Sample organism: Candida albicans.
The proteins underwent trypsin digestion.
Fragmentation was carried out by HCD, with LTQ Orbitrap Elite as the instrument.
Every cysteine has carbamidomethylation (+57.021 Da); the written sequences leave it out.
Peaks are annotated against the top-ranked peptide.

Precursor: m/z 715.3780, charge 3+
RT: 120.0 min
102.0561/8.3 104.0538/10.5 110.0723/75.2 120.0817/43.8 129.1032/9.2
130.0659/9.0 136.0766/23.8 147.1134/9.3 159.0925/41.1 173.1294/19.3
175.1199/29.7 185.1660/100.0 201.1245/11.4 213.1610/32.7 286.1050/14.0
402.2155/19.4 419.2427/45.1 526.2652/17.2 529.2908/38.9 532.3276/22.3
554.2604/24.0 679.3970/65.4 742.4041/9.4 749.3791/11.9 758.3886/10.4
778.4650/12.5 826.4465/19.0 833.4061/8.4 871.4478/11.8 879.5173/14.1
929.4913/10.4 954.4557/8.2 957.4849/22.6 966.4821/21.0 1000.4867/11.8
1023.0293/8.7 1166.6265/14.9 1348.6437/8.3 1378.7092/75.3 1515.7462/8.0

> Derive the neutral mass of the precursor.
2143.112 Da, calculated as (m/z − 1.00728) × 3.

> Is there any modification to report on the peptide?
No.

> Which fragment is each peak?
- 175.1199: y1
- 419.2427: y3
- 532.3276: y4
- 679.3970: y5
- 778.4650: y6
- 879.5173: y7
- 1166.6265: y10
- 1378.7092: y12
- 758.3886: y13^2
- 966.4821: y17^2
- 1023.0293: y18^2
- 213.1610: b2
- 402.2155: y3-17
- 749.3791: y13-18^2
- 957.4849: y17-18^2
- 1348.6437: b13-18
- 185.1660: a2
- 173.1294: int TV-28
- 201.1245: int TV
- 102.0561: Imm-E
- 110.0723: Imm-H
- 120.0817: Imm-F

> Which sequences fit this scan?
VLDSTLHPDTGETVFLPFR
Match probability: 0.99
Probable second peptide in the scan: RLEEIGQMWEENVPAWR [z=3] - y4 529.2908, y6 742.4041, b7 826.4465, y7 871.4478, y8 1000.4867